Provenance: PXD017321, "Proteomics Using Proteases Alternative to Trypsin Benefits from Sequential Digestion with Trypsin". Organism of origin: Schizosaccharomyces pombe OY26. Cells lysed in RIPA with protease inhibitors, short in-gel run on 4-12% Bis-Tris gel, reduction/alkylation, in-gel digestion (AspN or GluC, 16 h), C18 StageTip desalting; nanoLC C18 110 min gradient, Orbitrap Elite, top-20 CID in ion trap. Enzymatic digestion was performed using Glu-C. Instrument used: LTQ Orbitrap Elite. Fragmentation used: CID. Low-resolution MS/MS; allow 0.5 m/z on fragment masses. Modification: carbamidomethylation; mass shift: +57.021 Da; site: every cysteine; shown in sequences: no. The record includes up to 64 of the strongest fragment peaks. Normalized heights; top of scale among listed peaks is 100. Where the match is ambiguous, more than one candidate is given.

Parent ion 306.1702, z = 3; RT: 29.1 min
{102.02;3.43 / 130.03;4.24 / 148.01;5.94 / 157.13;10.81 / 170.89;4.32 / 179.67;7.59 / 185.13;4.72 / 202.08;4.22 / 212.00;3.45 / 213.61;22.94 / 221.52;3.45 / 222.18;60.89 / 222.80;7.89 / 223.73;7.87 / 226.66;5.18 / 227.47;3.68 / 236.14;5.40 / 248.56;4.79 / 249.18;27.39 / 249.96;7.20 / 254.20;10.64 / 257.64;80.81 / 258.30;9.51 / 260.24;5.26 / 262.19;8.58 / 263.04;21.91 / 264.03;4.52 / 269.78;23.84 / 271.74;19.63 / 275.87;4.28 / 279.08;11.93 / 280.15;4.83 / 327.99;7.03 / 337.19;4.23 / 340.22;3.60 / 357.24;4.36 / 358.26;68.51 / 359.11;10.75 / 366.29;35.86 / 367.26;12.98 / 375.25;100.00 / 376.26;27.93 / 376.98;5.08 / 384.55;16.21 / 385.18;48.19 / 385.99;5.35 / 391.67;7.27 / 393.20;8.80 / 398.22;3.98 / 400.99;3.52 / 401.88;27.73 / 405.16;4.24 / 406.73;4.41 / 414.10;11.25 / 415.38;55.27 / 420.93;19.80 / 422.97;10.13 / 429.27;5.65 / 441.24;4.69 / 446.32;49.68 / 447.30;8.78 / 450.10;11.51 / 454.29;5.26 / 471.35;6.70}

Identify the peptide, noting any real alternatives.
SNRLAARE
Assignment confidence: 0.99

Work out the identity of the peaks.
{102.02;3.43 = unknown / 130.03;4.24 = unknown / 148.01;5.94 = unknown / 157.13;10.81 = unknown / 170.89;4.32 = unknown / 179.67;7.59 = unknown / 185.13;4.72 = unknown / 202.08;4.22 = b2 / 212.00;3.45 = unknown / 213.61;22.94 = unknown / 221.52;3.45 = unknown / 222.18;60.89 = unknown / 222.80;7.89 = unknown / 223.73;7.87 = unknown / 226.66;5.18 = unknown / 227.47;3.68 = unknown / 236.14;5.40 = unknown / 248.56;4.79 = unknown / 249.18;27.39 = unknown / 249.96;7.20 = unknown / 254.20;10.64 = unknown / 257.64;80.81 = b7^3 / 258.30;9.51 = unknown / 260.24;5.26 = unknown / 262.19;8.58 = unknown / 263.04;21.91 = unknown / 264.03;4.52 = unknown / 269.78;23.84 = unknown / 271.74;19.63 = unknown / 275.87;4.28 = unknown / 279.08;11.93 = unknown / 280.15;4.83 = unknown / 327.99;7.03 = unknown / 337.19;4.23 = unknown / 340.22;3.60 = unknown / 357.24;4.36 = unknown / 358.26;68.51 = b3 or y6^2 / 359.11;10.75 = unknown / 366.29;35.86 = unknown / 367.26;12.98 = unknown / 375.25;100.00 = y3 / 376.26;27.93 = y3 isotope / 376.98;5.08 = unknown / 384.55;16.21 = unknown / 385.18;48.19 = b7^2 / 385.99;5.35 = unknown / 391.67;7.27 = unknown / 393.20;8.80 = unknown / 398.22;3.98 = unknown / 400.99;3.52 = unknown / 401.88;27.73 = unknown / 405.16;4.24 = unknown / 406.73;4.41 = unknown / 414.10;11.25 = unknown / 415.38;55.27 = y7^2 / 420.93;19.80 = unknown / 422.97;10.13 = unknown / 429.27;5.65 = unknown / 441.24;4.69 = unknown / 446.32;49.68 = y4 / 447.30;8.78 = y4 isotope / 450.10;11.51 = unknown / 454.29;5.26 = unknown / 471.35;6.70 = b4}

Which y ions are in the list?
y3, y4 and y7.

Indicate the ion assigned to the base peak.
m/z 375.25 = y3; the last 3 residues (ARE), charge 1+.

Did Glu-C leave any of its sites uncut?
No missed cleavages.